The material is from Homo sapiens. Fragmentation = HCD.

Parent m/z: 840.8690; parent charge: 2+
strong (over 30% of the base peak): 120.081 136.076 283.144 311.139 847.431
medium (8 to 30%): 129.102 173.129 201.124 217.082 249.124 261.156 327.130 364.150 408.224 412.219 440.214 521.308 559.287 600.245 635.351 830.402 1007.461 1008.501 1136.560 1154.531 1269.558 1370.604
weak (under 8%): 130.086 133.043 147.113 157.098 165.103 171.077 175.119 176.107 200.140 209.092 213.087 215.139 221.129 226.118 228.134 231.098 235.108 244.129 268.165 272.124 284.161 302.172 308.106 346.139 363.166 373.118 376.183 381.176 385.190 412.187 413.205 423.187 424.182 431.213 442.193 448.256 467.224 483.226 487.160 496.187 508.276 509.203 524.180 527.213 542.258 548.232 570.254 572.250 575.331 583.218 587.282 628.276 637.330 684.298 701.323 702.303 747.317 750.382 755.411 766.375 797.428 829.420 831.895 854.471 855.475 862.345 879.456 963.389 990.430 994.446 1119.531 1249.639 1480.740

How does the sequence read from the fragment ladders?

The precursor at m/z 840.8690, charge 2+, has a neutral mass of 1679.723 Da.

Reading the y ions from the C-terminus, with water plus a proton (19.018) as the start:
y1 147.113: +128.095 = K
y2 261.156: +114.043 = N
y3 408.224: +147.068 = F
y4 521.308: +113.084 = L/I
y5 635.351: +114.043 = N
y6 750.382: +115.031 = D
y7 847.431: +97.049 = P
y8 1007.461: +160.030 = C(+57.02)
y9 1154.531: +147.070 = F
y10 1269.558: +115.027 = D
y11 1370.604: +101.046 = T
Gap from the last y ion to MH+: 310.13 = a gap consistent with F + Y

With a proton (1.007) as the starting point, the b ladder from the N-terminus reads:
b2 311.139: +310.132 = a gap consistent with F + Y
b3 412.187: +101.048 = T
b4 527.213: +115.026 = D

These singly charged ions give only part of the sequence: [310.132]TDFC(+57.02)PDNLFNK. L = Leu or Ile.

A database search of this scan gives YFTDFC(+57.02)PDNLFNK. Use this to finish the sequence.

- YF: calculated 310.132, observed 310.132
Total: 1679.729 Da calculated, 1679.723 Da from the precursor.

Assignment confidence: high, 99%
Peak labels:
| m/z | ion |
|---|---|
| 120.081 | Imm-F |
| 129.102 | y1-H2O |
| 130.086 | y1-NH3 |
| 133.043 | Imm-C(cam) |
| 136.076 | Imm-Y |
| 147.113 | y1 |
| 200.140 | int NL-CO |
| 213.087 | int PD |
| 217.082 | int TD |
| 221.129 | int FT-CO |
| 228.134 | int NL |
| 244.129 | y2-NH3 |
| 249.124 | int FT |
| 261.156 | y2 |
| 283.144 | a2 |
| 308.106 | int FC(+57.02) |
| 311.139 | b2 |
| 327.130 | int PDN |
| 346.139 | int FTD-H2O |
| 364.150 | int FTD |
| 373.118 | int C(+57.02)PD |
| 408.224 | y3 |
| 412.187 | b3 |
| 440.214 | int PDNL |
| 487.160 | int C(+57.02)PDN |
| 509.203 | b4-H2O |
| 521.308 | y4 |
| 524.180 | int TDFC(+57.02) |
| 527.213 | b4 |
| 587.282 | int PDNLF |
| 635.351 | y5 |
| 701.323 | int PDNLFN |
| 750.382 | y6 |
| 829.420 | y7-H2O |
| 830.402 | y7-NH3 |
| 847.431 | y7 |
| 990.430 | y8-NH3 |
| 1007.461 | y8 |
| 1154.531 | y9 |
| 1269.558 | y10 |
| 1370.604 | y11 |